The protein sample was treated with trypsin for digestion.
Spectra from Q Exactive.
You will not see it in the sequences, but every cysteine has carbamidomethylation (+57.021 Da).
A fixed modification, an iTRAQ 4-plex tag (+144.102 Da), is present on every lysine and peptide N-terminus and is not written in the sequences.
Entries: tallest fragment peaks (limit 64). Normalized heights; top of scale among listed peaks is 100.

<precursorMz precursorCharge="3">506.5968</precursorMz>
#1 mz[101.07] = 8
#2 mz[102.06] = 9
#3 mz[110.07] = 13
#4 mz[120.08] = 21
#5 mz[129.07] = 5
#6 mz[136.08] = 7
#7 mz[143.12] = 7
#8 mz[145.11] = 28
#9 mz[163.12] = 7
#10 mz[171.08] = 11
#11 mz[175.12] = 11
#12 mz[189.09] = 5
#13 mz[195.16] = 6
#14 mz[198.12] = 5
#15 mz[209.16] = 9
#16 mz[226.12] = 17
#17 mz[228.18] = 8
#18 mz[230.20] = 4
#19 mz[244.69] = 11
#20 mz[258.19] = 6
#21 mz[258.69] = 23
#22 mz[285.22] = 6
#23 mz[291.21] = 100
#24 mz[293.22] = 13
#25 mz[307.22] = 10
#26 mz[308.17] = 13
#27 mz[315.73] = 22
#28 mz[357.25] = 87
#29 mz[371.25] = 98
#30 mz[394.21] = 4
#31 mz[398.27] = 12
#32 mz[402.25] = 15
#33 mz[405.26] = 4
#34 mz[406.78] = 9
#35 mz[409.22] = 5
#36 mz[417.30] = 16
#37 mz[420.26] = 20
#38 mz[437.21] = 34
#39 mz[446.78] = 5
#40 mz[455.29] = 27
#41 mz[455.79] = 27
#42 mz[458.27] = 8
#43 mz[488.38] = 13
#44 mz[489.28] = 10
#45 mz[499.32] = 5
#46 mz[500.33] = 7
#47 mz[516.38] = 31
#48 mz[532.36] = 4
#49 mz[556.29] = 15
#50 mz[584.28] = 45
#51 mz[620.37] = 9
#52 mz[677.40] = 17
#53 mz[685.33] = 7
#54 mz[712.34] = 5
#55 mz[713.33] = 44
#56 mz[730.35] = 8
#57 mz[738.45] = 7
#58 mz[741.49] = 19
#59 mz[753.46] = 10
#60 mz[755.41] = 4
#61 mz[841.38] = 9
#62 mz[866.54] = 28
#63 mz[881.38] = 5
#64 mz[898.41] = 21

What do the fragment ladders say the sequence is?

The precursor sits at m/z 506.5968 with charge 3+, so the neutral mass is 1516.769 Da.

Here is the y series, read from the C-terminus and starting from water plus a proton (19.018):
y1 291.21: +272.19 = K(+144.10)
y2 420.26: +129.05 = E
y4 620.37: +200.11 = maybe L/I + S, or T + V; order not shown
y5 677.40: +57.03 = G
The last y ion falls 840.38 short of MH+, which corresponds to an unread stretch

b series, N-terminal residue first, counted from a proton (1.007):
b1 308.17: +307.16 = Y with the terminal +144.10
b2 437.21: +129.04 = E
b3 584.28: +147.07 = F
b4 713.33: +129.05 = E
b5 841.38: +128.05 = Q
b6 898.41: +57.03 = G

Partial sequence: YEFEQG<gap 200.11>EK.

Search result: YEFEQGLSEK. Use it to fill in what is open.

200.11: LS, 200.116 by calculation
Its calculated mass is 1516.765 Da, and the precursor gives 1516.769.

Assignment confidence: almost certain
Annotation: {"y1": 291.21, "y2": 420.26, "y4": 620.37, "y5": 677.40, "b1": 308.17, "b2": 437.21, "b3": 584.28, "b4": 713.33, "b5": 841.38, "b6": 898.41, "y2-H2O": 402.25, "y3-H2O": 489.28, "b6-NH3": 881.38, "a2": 409.22, "a3": 556.29, "a4": 685.33, "imm Q": 101.07, "imm E": 102.06, "imm F": 120.08, "imm Y": 136.08, "intact tag": 145.11}